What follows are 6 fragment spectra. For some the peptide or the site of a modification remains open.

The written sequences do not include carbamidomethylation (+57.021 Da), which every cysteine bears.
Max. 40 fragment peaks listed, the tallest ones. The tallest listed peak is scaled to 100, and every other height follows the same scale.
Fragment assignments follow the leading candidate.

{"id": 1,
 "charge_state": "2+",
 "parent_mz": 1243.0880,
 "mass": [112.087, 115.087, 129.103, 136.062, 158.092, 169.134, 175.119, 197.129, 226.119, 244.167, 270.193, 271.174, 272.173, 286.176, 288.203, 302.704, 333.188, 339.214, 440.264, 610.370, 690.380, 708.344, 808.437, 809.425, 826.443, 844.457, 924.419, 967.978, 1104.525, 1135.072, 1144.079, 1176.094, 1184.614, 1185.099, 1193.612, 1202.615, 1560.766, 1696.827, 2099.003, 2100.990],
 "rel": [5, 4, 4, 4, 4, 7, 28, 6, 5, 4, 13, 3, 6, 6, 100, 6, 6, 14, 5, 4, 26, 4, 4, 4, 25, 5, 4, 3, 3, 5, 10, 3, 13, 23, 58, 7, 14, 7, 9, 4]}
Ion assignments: none made
Top candidate: unidentified

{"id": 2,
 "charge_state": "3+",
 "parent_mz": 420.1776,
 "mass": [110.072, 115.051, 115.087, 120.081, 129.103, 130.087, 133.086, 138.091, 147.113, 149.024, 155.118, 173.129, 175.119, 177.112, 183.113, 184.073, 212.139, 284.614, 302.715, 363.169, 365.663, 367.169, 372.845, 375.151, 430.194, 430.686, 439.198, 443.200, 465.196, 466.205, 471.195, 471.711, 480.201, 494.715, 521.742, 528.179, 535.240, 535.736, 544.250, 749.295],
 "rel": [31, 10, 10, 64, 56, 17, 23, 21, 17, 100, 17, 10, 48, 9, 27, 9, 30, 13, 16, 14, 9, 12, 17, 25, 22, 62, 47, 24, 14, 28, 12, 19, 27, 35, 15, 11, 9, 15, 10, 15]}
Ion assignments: none made
Top candidate: unidentified

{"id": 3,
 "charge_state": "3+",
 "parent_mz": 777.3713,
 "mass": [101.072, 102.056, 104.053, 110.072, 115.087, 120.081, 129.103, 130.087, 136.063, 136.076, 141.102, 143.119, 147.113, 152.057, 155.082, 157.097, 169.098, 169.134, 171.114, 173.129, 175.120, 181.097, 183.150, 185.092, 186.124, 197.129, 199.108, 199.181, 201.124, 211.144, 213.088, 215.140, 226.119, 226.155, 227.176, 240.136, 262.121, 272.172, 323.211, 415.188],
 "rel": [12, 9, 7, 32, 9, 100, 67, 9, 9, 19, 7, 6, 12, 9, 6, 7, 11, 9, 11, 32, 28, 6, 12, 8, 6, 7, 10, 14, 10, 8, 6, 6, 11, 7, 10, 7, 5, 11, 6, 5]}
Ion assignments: none made
Top candidate: unidentified

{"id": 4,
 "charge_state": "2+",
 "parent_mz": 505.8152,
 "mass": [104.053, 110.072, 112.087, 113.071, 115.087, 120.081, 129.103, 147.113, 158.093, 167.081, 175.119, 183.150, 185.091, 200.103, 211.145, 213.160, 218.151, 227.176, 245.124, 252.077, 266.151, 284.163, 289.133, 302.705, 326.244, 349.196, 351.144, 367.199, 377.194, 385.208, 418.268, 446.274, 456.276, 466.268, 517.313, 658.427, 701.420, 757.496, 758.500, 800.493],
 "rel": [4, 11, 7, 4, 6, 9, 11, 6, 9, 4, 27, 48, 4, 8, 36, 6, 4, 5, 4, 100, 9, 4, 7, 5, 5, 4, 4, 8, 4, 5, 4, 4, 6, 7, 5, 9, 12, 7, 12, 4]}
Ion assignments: y1 +K 147.11, y2 +A 218.15, y6 701.42, y8++ +PL 456.28, y1-H2O 129.10
Top candidate: VPLLIEQAK, probability 0.60

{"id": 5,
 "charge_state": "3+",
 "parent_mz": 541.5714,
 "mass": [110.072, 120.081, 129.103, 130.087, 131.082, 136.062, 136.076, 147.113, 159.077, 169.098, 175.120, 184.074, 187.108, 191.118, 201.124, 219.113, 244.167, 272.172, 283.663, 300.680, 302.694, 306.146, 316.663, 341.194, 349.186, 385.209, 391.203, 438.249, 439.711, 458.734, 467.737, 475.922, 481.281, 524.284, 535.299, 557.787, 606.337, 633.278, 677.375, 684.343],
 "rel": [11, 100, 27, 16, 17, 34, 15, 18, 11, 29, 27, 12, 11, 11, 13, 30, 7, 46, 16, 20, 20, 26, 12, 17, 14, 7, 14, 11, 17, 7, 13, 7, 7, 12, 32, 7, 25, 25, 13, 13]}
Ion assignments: none made
Top candidate: unidentified

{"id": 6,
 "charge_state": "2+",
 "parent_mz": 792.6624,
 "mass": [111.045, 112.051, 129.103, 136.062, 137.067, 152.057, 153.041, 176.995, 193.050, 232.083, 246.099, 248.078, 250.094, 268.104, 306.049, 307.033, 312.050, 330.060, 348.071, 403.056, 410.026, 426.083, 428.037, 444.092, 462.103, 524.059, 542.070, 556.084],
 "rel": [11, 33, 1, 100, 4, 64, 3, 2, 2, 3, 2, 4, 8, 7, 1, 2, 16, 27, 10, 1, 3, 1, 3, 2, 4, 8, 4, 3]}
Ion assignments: none made
Top candidate: no peptide assigned

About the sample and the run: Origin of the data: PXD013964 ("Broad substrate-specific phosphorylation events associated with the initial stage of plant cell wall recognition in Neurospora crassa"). The sample under study is from Neurospora crassa. The protein sample was treated with trypsin for digestion. The mass spectrometer used for acquisition was Q Exactive.